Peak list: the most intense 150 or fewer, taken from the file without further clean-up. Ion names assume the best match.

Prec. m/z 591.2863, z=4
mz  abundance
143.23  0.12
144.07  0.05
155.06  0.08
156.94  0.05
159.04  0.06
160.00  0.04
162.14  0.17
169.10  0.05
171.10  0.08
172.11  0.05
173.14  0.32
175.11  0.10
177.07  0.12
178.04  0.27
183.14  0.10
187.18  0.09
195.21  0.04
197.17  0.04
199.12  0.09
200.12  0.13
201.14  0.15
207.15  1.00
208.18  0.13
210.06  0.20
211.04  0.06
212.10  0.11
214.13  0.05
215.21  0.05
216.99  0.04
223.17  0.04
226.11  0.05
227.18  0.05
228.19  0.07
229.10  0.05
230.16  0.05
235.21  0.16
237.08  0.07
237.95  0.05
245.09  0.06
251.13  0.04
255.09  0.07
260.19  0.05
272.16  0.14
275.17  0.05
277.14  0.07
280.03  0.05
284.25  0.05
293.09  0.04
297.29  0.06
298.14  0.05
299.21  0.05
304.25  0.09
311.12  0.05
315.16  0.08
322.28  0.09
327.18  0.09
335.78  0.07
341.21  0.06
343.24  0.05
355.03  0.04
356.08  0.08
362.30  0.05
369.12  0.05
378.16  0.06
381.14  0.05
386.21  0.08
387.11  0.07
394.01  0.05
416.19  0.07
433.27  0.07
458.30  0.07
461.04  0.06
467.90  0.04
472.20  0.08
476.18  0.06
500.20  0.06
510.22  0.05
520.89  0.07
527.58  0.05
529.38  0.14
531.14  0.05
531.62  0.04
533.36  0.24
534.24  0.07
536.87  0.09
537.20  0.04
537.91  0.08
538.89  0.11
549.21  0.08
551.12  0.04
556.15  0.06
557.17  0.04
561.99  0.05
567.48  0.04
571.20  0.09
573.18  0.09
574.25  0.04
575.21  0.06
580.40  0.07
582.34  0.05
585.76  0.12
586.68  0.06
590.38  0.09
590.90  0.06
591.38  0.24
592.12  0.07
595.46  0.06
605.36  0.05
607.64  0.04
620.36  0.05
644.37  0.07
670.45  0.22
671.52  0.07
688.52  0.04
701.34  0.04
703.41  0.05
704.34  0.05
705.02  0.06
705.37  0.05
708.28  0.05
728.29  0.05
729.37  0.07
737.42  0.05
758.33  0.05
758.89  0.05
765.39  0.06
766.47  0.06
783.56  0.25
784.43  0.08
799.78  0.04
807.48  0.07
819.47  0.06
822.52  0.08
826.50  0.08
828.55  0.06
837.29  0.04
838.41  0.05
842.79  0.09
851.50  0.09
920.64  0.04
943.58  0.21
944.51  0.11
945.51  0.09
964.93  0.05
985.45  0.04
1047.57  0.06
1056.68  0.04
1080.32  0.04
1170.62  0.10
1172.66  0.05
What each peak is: 175.11 = y1 +R | 272.16 = y2 +P | 386.21 = y3 +N | 533.36 = y4 +F | 670.45 = y5 +H | 783.56 = y6 +L | 943.58 = y7 +C[Carbamidomethyl] | 1056.68 = y8 +L | 1170.62 = y9 +N | 822.52 = y13(2+) | 235.21 = b2 +SF | 322.28 = b3 +S | 304.25 = b3-H2O | 207.15 = a2 | 534.24 = y4 iso1 | 671.52 = y5 iso1 | 784.43 = y6 iso1 | 944.51 = y7 iso1
Ranking:
1) SFSLNLGKDDN[Deamidated]NLC[Carbamidomethyl]LHFNPR 85%
2) SFSLNLGKDDNN[Deamidated]LC[Carbamidomethyl]LHFNPR 5%
The site of the modification is ambiguous.
Mods: deamidation on N11 and carbamidomethylation on C14 | Elemental formula: C102H156N30O33S | Theoretical neutral mass: 2361.1172 Da | Precursor mass error: -0.5 ppm | Matched intensity: 25% | Cleavages seen: 12 of 19 | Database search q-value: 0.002 | Order not shown by the fragments: S1-F2, L4-G7, K8-N11

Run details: Proteolysis: trypsin. Precursors were fragmented using HCD. Fragment masses are of low resolution, good to about 0.5 m/z.